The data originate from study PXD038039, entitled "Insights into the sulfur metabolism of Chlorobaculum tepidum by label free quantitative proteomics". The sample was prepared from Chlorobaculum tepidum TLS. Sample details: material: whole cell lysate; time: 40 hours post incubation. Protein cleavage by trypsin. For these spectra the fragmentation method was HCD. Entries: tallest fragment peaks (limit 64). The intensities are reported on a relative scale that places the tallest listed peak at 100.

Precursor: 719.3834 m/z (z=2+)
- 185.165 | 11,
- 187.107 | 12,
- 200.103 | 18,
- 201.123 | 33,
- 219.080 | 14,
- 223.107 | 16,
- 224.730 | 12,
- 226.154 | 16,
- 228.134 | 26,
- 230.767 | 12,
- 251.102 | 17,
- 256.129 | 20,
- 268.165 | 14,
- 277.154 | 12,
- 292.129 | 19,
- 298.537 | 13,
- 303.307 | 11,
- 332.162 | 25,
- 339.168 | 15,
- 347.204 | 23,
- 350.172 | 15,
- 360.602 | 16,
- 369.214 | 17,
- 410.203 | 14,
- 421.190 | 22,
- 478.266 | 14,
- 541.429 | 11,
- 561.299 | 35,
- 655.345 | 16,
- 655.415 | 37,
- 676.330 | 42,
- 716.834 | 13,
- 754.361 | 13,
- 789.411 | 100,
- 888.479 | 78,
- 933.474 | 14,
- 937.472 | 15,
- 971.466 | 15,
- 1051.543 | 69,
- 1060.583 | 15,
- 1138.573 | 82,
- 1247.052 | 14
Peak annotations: [(187.107, "int(SV)"), (201.123, "b2"), (223.107, "int(SY-CO)"), (251.102, "int(SY)"), (332.162, "int(VSY-H2O)"), (347.204, "y3"), (350.172, "int(VSY)"), (369.214, "b4-H2O"), (561.299, "y5"), (676.330, "y6"), (789.411, "y7"), (888.479, "y8"), (1051.543, "y9"), (1138.573, "y10")]
Top hit: LSVSYVLDVDATR
Confidence in the match: 99%
Other candidates: -
Calculated monoisotopic mass: 1436.7511 Da | Precursor mass error: +0.8 ppm | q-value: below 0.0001 | Source protein: Membrane protein insertase YidC (yidC, Q8KGG2) | Protein's organism: Chlorobaculum tepidum | Order not fixed by the main ion series: L1-S2, V9-D10, A11-R13